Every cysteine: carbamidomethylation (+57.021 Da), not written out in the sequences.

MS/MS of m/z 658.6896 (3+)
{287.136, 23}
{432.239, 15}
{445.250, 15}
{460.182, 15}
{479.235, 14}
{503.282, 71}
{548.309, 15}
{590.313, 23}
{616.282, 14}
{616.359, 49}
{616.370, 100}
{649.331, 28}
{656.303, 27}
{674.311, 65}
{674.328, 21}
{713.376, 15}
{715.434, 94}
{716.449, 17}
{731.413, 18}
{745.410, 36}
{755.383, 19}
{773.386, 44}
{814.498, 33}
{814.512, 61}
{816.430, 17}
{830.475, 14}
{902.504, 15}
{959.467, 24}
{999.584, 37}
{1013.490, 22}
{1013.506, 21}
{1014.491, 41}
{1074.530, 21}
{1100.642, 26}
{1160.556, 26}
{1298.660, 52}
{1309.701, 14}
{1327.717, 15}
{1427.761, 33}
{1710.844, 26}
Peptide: VACETLVTTGQVVLAGEVK, near certain
Modifications: only the fixed ones | Calculated mass: 1973.0503 Da | Intensity explained: 54% | Bonds covered: 10 of 18 | Protein match: S-adenosylmethionine synthase (metK, A0A3M7LEA7) | Protein positions: 39-57 | Taxon: Chryseobacterium nematophagum | Precursor neutral mass: 1973.047 Da
Interpreted peaks:
{287.136, 23} [int(TGQ)]
{432.239, 15} [y4+]
{445.250, 15} [?]
{460.182, 15} [b4+]
{479.235, 14} [?]
{503.282, 71} [y5+]
{548.309, 15} [?]
{590.313, 23} [?]
{616.282, 14} [?]
{616.359, 49} [?]
{616.370, 100} [y6+]
{649.331, 28} [?]
{656.303, 27} [b6-H2O+]
{674.311, 65} [b6+]
{674.328, 21} [?]
{713.376, 15} [?]
{715.434, 94} [y7+]
{716.449, 17} [?]
{731.413, 18} [?]
{745.410, 36} [?]
{755.383, 19} [b7-H2O+]
{773.386, 44} [b7+]
{814.498, 33} [y8+]
{814.512, 61} [?]
{816.430, 17} [?]
{830.475, 14} [?]
{902.504, 15} [?]
{959.467, 24} [?]
{999.584, 37} [y10+]
{1013.490, 22} [?]
{1013.506, 21} [?]
{1014.491, 41} [b10-H2O+]
{1074.530, 21} [?]
{1100.642, 26} [y11+]
{1160.556, 26} [b11+]
{1298.660, 52} [?]
{1309.701, 14} [?]
{1327.717, 15} [?]
{1427.761, 33} [?]
{1710.844, 26} [b17-H2O+]

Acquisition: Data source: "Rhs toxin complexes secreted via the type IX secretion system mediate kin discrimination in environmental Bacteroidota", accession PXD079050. Derived from Chryseobacterium nematophagum. Conditions of this sample: material: culture supernatant (secreted proteins); time: overnight culture; extract: TCA precipitation. Digestion protease: trypsin. The measurements were made on timsTOF HT.